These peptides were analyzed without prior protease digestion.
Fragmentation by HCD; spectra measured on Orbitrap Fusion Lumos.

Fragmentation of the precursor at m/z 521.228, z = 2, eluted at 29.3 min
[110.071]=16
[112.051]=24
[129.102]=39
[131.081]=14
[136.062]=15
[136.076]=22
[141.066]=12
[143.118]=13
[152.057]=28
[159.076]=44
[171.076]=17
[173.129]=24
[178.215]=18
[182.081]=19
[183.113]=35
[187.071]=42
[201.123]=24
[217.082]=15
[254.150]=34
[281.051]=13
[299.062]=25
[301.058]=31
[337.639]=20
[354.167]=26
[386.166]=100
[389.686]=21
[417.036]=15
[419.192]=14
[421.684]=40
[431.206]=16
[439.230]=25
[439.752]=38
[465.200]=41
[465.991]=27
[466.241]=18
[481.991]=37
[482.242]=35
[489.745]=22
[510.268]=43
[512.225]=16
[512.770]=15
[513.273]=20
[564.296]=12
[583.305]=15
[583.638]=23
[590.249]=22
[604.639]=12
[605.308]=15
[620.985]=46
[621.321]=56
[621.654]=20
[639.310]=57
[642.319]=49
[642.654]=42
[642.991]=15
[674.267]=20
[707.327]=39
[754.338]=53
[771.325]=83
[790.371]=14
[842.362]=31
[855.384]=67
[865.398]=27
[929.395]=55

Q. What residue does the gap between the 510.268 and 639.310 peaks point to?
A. The observed gap, 129.042, agrees with the residue mass of glutamate (E), 129.043.

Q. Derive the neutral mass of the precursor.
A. Take the m/z, subtract 1.00728, multiply what remains by 2, and you get 1040.441 Da.

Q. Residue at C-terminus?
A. Tyrosine, i.e. Y.

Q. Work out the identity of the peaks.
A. 182.08 [y1] | 439.23 [y3] | 510.27 [y4] | 639.31 [y5] | 754.34 [y6] | 855.38 [y7] | 187.07 [b2] | 419.19 [y7-18^2] | 842.36 [b8-18] | 421.68 [b8-18^2] | 159.08 [a2] | 512.23 [precursor-18^2] | 136.08 [Imm-Y]

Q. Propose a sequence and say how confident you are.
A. GETDEATRY
Chance of being right: 0.99
Next best: n/a

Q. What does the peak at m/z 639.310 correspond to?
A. The identity of the m/z 639.310 peak is y5: the last 5 residues (EATRY), charge 1+.

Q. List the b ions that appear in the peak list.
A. b2.

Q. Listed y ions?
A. y1, y3, y4, y5, y6 and y7.

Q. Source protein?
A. Aldehyde dehydrogenase family 3 member A2 (ALDH3A2, P51648), residues 304 to 312.